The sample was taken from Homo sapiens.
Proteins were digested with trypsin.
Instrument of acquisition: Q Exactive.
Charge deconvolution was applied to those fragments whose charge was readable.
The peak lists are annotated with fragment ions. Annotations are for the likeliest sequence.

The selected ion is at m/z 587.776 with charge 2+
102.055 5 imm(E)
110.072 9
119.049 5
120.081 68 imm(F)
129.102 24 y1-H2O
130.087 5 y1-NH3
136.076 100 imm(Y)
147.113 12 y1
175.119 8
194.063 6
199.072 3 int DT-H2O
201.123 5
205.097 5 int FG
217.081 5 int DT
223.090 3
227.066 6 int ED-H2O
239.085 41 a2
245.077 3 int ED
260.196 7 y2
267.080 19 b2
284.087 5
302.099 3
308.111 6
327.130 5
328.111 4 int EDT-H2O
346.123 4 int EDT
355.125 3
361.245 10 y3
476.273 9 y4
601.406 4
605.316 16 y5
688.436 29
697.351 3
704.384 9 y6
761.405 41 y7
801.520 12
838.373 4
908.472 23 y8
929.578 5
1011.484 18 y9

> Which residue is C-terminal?
Residue: lysine (K).

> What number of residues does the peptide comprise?
10 residues long.

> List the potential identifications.
YCFGVEDTLK, probability 0.99

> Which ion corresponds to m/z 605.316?
Identity of m/z 605.316: y5 - the last 5 residues (EDTLK), charge 1+.

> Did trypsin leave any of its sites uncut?
The peptide contains none.

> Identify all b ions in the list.
b2.